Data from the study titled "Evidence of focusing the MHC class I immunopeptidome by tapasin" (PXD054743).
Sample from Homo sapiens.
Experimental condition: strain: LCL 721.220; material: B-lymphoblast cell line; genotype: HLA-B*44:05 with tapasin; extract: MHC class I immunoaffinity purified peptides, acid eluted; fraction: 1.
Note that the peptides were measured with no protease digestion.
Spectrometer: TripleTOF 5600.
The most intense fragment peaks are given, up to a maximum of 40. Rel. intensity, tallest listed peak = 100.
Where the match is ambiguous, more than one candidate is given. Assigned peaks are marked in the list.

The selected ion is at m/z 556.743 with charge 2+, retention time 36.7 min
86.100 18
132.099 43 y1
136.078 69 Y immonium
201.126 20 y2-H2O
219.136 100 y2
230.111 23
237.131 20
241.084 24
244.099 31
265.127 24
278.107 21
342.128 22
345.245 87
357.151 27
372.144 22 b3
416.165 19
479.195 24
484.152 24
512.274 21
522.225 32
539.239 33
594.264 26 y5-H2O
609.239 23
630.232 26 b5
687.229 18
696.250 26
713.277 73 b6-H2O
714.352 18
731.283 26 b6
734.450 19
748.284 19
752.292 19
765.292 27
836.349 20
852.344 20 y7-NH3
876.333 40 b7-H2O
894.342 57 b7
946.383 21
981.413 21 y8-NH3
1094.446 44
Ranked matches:
#1 NEQEETYSL - 0.98
PTMs: none
Explained intensity: 44%
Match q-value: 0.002
From protein: Shugoshin 2 (SGO2, Q562F6)
Residues: 498-506
Taxon: Homo sapiens
Precursor neutral mass: 1111.471 Da